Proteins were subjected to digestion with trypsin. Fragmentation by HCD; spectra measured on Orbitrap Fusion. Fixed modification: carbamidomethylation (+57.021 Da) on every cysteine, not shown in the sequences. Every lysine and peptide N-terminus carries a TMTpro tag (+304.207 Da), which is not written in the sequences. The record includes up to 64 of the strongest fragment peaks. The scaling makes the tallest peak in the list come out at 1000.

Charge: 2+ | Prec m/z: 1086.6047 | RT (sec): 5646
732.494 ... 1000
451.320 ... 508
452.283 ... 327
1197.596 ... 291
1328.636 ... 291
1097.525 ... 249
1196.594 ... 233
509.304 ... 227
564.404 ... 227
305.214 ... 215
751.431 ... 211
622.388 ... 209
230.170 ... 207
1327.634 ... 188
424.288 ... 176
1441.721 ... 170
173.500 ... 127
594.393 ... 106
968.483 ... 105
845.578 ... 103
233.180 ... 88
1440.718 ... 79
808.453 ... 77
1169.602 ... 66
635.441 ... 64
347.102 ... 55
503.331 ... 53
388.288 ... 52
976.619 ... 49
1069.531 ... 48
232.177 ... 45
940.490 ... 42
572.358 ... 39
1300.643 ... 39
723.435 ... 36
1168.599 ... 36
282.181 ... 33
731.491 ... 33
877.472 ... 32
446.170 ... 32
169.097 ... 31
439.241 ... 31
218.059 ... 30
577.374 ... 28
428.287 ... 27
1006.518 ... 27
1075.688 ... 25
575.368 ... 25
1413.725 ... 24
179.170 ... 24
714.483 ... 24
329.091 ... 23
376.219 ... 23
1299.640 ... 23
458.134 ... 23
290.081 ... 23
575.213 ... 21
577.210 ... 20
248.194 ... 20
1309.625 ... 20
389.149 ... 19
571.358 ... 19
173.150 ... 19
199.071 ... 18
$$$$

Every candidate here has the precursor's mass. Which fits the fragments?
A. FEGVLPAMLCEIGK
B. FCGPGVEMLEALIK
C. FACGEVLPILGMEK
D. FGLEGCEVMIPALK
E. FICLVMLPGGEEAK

FGLEGCEVMIPALK, listed as D. Match counts for b and y ions: 2 for A, 3 for B, 3 for C, 17 for D and 2 for E.

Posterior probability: 99%
What each peak is: {"169.097": "PA internal", "218.059": "GC internal", "282.181": "IPA internal", "290.081": "CE internal", "305.214": "intact tag", "329.091": "EGC-H2O internal", "347.102": "EGC internal", "389.149": "CEV internal", "424.288": "a1", "446.170": "GCEV internal", "451.320": "y1", "452.283": "b1", "509.304": "b2", "564.404": "y2", "594.393": "a3", "622.388": "b3", "635.441": "y3", "714.483": "y4-H2O", "723.435": "a4", "732.494": "y4", "751.431": "b4", "808.453": "b5", "845.578": "y5", "940.490": "a6", "968.483": "b6", "976.619": "y6", "1069.531": "a7", "1075.688": "y7", "1097.525": "b7", "1168.599": "a8", "1196.594": "b8", "1197.596": "b8 13C", "1299.640": "a9", "1309.625": "b9-H2O", "1327.634": "b9", "1328.636": "b9 13C", "1440.718": "b10"}